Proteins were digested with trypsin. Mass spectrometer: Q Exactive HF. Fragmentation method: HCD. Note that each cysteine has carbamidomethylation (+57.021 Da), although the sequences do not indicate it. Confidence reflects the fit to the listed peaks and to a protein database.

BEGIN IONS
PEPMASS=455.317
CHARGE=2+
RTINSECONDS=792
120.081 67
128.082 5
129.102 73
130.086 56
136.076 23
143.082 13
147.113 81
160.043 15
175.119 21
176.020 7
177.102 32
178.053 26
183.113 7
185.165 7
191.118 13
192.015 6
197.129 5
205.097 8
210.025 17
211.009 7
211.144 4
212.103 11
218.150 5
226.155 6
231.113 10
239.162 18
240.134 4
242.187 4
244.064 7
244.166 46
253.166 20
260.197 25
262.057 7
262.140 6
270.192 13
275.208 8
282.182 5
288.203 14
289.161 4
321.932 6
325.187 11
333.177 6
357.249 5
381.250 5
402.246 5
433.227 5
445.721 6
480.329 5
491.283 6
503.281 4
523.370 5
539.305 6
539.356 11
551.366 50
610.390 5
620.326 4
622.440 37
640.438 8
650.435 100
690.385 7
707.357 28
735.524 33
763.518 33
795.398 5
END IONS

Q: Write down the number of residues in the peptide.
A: Length: 8 residues.

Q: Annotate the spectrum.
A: 147.113 is y1, 260.197 is y2, 640.438 is y6, 270.192 is b2, 480.329 is b4, 551.366 is b5, 650.435 is b6, 763.518 is b7, 129.102 is y1-18, 130.086 is y1-17, 242.187 is y2-18, 253.166 is b2-17, 523.370 is a5, 622.440 is a6, 735.524 is a7, 282.182 is int PIA, 381.250 is int PIAV

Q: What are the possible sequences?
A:
- LRPIAVIK: 0.99